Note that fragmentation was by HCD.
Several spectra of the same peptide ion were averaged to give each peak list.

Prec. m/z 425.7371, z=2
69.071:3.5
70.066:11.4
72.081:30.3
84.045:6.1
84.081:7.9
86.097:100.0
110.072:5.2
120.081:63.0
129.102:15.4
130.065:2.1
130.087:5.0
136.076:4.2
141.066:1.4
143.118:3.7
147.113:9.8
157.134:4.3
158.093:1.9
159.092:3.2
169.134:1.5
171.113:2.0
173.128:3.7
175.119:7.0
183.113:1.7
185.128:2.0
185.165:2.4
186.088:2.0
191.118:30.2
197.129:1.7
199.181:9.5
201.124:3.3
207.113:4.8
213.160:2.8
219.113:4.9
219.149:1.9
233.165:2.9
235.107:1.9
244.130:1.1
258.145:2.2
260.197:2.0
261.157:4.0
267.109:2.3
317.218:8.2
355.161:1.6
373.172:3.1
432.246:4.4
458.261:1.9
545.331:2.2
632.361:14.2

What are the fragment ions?
147.113  y1 +K
260.197  y2 +L
317.218  y3 +G
432.246  y4 +D
545.331  y5 +L
632.361  y6 +S
219.113  b2 +AF
129.102  y1-H2O
130.087  y1-NH3
191.118  a2
143.118  internal GL-CO
171.113  internal GL
173.128  internal SL-CO
183.113  internal SL-H2O
201.124  internal SL
207.113  internal FS-CO
235.107  internal FS
373.172  internal SLDG
84.081  K-NH3 immonium
86.097  L/I immonium
120.081  F immonium

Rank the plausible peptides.
AFSLDGLK - 99%